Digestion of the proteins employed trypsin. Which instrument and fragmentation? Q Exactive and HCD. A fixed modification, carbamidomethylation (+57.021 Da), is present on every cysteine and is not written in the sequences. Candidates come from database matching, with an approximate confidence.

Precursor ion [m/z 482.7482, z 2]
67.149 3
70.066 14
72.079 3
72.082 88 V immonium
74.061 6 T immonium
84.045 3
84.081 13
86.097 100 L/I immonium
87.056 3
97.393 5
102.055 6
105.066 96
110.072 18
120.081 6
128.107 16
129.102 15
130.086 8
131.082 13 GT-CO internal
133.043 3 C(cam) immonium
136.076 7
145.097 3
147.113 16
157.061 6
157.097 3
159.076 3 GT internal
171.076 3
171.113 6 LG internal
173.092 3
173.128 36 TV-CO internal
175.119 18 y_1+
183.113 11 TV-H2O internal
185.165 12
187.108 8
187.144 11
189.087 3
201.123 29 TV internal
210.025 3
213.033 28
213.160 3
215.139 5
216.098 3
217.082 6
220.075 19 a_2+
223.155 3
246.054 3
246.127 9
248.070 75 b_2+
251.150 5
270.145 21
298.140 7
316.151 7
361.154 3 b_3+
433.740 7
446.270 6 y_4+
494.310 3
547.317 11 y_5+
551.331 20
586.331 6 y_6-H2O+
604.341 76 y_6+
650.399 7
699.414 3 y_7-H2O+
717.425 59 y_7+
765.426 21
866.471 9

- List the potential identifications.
    SCLGTTVAR, 98%

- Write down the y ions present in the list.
  y1, y4, y5, y6 and y7.

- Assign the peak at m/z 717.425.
  m/z 717.425 is identified as y_7+, representing the last 7 residues (LGTTVAR), charge 1+.

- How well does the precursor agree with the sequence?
  The calculated m/z equals 482.7477; accordingly, the error equals +1.1 ppm.

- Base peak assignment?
  The ion observed at m/z 86.097 is L/I immonium. It represents the immonium ion of leucine or isoleucine.